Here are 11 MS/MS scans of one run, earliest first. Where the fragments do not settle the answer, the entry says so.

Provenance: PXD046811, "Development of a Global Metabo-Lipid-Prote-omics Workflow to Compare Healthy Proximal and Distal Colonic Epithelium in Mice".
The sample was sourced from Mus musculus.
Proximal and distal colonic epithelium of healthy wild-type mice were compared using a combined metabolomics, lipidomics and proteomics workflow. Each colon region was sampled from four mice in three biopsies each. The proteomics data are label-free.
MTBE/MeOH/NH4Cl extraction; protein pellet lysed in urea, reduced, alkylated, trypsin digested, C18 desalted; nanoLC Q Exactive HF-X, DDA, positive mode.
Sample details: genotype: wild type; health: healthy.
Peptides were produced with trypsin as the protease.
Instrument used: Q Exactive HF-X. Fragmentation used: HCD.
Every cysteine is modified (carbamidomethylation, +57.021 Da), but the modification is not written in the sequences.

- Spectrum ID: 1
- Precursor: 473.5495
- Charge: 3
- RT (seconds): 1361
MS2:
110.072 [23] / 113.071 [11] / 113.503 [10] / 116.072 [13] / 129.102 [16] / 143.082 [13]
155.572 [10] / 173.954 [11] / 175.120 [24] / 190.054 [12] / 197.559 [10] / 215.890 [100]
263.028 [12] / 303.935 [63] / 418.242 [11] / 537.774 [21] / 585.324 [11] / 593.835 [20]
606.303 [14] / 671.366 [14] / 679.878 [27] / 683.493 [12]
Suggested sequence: no confident match

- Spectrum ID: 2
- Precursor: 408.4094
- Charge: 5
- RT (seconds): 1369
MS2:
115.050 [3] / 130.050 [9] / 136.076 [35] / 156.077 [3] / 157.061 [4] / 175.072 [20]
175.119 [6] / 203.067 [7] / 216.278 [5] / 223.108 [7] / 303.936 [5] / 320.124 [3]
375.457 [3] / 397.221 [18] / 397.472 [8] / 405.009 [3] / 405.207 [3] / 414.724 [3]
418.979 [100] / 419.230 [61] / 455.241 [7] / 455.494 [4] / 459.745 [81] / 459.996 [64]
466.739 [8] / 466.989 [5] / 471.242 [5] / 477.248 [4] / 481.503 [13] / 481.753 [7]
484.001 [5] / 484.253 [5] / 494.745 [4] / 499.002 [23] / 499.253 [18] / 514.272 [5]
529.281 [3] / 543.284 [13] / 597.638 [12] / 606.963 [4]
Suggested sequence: unassigned

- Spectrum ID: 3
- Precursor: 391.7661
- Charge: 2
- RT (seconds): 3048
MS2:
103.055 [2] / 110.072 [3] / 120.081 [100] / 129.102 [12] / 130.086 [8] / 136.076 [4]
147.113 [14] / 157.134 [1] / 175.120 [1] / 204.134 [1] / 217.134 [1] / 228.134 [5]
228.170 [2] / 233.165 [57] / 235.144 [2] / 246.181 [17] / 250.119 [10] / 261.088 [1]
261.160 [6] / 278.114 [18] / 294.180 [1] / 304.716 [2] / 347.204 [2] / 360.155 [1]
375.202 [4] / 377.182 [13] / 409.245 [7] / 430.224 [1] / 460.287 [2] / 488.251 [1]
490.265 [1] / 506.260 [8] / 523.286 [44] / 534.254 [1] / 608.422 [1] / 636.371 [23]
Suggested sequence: none found

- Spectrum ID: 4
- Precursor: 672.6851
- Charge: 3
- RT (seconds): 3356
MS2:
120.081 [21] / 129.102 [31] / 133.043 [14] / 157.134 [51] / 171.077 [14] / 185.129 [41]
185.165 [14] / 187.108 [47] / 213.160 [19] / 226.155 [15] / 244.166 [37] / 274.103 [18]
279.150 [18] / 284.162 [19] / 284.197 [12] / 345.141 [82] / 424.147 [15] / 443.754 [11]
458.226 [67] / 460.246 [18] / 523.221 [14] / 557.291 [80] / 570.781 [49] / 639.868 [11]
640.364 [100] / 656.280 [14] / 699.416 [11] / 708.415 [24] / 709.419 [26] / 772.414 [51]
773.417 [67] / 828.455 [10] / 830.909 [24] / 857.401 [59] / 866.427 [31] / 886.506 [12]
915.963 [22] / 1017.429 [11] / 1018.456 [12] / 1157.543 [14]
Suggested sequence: no reliable match

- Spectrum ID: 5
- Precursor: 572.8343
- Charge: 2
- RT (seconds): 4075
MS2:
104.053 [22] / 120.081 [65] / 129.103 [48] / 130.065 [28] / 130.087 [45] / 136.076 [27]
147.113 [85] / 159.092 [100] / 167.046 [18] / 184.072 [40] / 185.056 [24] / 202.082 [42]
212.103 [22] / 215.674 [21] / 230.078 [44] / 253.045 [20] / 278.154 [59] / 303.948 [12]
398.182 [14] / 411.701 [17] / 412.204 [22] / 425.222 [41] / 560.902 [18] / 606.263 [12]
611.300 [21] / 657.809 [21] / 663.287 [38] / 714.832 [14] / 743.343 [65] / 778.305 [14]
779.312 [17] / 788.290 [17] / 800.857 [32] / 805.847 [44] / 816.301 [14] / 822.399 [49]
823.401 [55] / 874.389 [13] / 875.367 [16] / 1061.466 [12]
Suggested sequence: not identified

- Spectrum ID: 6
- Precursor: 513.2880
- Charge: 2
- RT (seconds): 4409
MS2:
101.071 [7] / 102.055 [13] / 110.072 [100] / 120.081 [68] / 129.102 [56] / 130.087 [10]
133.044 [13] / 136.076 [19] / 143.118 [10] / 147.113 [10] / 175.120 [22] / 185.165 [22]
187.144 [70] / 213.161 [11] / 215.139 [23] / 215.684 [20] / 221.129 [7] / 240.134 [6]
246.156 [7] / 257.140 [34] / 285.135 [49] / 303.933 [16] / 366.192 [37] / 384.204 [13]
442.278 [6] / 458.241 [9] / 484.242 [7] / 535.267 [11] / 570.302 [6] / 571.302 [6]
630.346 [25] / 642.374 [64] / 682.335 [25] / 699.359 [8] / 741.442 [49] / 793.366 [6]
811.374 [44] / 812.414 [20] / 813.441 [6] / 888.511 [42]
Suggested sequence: no peptide assigned

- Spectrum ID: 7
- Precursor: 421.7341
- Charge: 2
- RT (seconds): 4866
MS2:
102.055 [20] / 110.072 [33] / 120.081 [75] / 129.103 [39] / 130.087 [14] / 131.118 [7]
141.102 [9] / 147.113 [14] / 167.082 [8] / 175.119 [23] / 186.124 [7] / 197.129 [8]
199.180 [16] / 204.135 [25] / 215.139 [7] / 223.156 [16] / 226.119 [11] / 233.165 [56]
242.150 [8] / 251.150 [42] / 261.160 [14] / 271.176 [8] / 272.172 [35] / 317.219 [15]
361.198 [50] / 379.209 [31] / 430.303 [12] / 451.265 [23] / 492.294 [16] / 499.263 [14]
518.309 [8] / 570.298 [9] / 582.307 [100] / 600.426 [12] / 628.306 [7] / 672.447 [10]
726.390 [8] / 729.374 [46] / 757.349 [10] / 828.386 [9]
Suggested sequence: no confident match

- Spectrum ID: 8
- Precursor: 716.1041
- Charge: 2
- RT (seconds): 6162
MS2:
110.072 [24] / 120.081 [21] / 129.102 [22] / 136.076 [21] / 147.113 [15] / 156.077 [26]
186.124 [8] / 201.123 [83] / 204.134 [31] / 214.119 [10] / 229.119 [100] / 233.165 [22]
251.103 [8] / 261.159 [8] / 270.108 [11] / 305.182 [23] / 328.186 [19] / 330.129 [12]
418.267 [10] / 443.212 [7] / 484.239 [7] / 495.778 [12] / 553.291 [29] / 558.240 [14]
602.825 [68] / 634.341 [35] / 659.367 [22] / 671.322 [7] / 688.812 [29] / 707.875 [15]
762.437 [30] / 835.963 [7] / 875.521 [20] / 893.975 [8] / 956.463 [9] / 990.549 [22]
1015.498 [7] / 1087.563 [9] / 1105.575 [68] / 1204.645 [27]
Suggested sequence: unassigned

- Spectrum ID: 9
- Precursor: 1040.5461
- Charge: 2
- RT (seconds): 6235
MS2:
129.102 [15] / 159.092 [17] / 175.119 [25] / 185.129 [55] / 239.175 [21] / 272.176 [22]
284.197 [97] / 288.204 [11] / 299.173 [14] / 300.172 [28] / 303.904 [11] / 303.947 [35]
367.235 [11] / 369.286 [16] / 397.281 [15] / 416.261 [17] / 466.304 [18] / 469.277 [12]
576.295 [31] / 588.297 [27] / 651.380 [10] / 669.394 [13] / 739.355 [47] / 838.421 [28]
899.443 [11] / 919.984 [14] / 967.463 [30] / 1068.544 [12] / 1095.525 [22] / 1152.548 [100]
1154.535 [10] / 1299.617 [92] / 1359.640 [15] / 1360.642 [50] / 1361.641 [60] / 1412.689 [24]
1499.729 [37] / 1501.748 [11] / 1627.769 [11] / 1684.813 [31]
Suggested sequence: none found

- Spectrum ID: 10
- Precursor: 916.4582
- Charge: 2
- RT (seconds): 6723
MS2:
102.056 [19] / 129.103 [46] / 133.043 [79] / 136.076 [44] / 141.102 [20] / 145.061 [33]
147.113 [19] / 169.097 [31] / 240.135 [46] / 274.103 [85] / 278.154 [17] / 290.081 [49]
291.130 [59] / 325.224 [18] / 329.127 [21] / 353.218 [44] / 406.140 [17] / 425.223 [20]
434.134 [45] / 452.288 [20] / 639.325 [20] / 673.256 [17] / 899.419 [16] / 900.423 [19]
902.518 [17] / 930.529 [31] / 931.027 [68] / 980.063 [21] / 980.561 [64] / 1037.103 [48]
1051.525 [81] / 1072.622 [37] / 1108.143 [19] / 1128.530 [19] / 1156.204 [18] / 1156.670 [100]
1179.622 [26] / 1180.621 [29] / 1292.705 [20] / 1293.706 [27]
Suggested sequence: unknown

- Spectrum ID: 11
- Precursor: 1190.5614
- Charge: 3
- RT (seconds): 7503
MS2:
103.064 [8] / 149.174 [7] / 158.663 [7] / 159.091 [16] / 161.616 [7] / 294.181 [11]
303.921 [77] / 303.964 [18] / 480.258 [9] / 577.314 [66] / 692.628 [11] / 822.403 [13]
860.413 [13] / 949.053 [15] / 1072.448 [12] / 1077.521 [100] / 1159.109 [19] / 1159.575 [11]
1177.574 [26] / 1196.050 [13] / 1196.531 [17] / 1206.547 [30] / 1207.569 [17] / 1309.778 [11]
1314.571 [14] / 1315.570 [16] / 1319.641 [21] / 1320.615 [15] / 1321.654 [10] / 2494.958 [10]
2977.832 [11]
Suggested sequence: unassigned